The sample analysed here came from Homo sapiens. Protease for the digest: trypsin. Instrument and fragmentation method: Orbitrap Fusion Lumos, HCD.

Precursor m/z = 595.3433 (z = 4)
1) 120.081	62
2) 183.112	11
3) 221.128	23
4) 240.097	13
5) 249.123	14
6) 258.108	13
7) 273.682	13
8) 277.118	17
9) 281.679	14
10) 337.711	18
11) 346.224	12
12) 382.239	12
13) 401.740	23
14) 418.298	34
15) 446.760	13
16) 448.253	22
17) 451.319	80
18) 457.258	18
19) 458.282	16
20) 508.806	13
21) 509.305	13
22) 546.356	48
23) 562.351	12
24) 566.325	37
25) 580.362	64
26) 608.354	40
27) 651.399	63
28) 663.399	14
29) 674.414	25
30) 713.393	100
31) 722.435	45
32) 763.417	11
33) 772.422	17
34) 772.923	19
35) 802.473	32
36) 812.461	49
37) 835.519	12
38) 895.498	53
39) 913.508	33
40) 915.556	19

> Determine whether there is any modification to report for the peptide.
Yes. The peptide carries the following: a TMTpro tag on the N-terminus and a TMTpro tag on K16.

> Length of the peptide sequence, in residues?
The peptide is 16 residues long.

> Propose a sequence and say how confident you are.
(tmtpro)-LQQQLTQAAQELAAEK(tmtpro)
Estimated confidence: secure, 99%
Lower-ranked matches: none in contention

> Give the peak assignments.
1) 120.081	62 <?>
2) 183.112	11 <?>
3) 221.128	23 <?>
4) 240.097	13 <?>
5) 249.123	14 <?>
6) 258.108	13 <?>
7) 273.682	13 <?>
8) 277.118	17 <?>
9) 281.679	14 <y2-H2O++>
10) 337.711	18 <?>
11) 346.224	12 <?>
12) 382.239	12 <?>
13) 401.740	23 <?>
14) 418.298	34 <b1>
15) 446.760	13 <?>
16) 448.253	22 <?>
17) 451.319	80 <y1>
18) 457.258	18 <?>
19) 458.282	16 <?>
20) 508.806	13 <?>
21) 509.305	13 <?>
22) 546.356	48 <b2>
23) 562.351	12 <y2-H2O>
24) 566.325	37 <?>
25) 580.362	64 <y2>
26) 608.354	40 <?>
27) 651.399	63 <y3>
28) 663.399	14 <?>
29) 674.414	25 <b3>
30) 713.393	100 <?>
31) 722.435	45 <y4>
32) 763.417	11 <?>
33) 772.422	17 <?>
34) 772.923	19 <?>
35) 802.473	32 <b4>
36) 812.461	49 <?>
37) 835.519	12 <y5>
38) 895.498	53 <?>
39) 913.508	33 <?>
40) 915.556	19 <b5>

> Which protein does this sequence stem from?
Early endosome antigen 1 (EEA1, Q15075), residues 996 to 1011.

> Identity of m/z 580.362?
m/z 580.362 is labelled y2, which refers to the last 2 residues (EK), charge 1+.

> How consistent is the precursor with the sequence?
By calculation the m/z is 595.3438, which means an error of -0.9 ppm.

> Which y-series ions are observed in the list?
y1, y2, y3, y4 and y5.